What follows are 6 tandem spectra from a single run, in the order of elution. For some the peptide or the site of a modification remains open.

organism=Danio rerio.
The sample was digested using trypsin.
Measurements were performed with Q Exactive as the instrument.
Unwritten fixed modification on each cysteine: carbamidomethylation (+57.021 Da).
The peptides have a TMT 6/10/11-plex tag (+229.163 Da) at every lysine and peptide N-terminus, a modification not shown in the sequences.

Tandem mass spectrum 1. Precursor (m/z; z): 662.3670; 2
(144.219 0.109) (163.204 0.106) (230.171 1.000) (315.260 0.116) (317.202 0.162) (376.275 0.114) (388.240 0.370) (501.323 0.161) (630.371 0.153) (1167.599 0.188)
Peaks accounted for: y1 (376.275); b1 (317.202); b2 (388.240); b3 (501.323); b4 (630.371); cleaved tag (230.171)
Possible identities:
1. SALESCAK (confidence 0.99)
Error: -5.7 ppm
Protein: Alcohol dehydrogenase 8a (adh8a, Q6P0S5)

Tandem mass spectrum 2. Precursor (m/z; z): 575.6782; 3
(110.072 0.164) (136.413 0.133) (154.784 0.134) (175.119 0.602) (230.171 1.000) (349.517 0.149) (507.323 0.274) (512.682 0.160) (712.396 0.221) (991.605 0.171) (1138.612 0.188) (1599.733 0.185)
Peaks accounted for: y1 (175.119); y6 (712.396); y10 (1138.612); b5(2+) (507.323); cleaved tag (230.171)
Possible identities:
1. KPTLDIPTPER (confidence 0.90)
Error: -6.4 ppm
Protein: Very-long-chain 3-oxoacyl-CoA reductase-B (hsd17b12b, Q6QA33)

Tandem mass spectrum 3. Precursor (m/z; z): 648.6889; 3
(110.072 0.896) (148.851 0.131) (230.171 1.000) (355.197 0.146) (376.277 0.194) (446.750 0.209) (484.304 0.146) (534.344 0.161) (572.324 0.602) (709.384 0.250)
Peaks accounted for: y1 (376.277); y3 (534.344); b3 (572.324); b4 (709.384); b4(2+) (355.197); Imm-H (110.072); cleaved tag (230.171)
Possible identities:
1. DLNHICVISETGK (confidence 0.90)
Error: -5.3 ppm

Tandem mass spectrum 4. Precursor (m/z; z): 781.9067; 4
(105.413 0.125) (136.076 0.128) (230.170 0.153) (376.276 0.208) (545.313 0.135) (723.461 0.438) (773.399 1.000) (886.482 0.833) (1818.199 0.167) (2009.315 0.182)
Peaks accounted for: y1 (376.276); y4 (723.461); b3 (545.313); b6 (773.399); b7 (886.482); Imm-Y (136.076); cleaved tag (230.170)
Possible identities:
1. VSEGNGLVVDQYTDSLETQHAYIK (confidence 0.60)
2. none of these (confidence 0.40)

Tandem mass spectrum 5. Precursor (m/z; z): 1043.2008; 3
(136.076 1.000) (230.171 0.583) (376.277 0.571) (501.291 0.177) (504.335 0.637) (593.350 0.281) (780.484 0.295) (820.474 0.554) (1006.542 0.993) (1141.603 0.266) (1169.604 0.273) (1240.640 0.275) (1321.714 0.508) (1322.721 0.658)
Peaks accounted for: y1 (376.277); y2 (504.335); y4 (780.484); y9 (1321.714); b3 (593.350); b5 (820.474); b7 (1006.542); b8 (1169.604); b9 (1240.640); a8 (1141.603); Imm-Y (136.076); cleaved tag (230.171); y9+i (1322.721)
Possible identities:
1. IYSLNEGYAQQFYPDVTEYLQK (confidence 0.90)
Error: -4.8 ppm
Protein: Fructose-1,6-bisphosphatase 1 (fbp1b, Q7T337)

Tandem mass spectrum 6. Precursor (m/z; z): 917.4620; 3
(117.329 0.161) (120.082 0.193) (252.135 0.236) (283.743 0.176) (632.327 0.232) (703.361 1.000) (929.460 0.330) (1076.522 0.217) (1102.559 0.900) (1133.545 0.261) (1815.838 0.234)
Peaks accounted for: y11 (1102.559); b3 (632.327); b4 (703.361); b6 (929.460); b7 (1076.522); b8 (1133.545); Imm-F (120.082)
Possible identities:
1. SEWAPEFGPATFVPSWGATVTGAR (confidence 0.90)
Error: -2.2 ppm
Protein: Formimidoyltransferase-cyclodeaminase (ftcd, A0A8M1PIL2)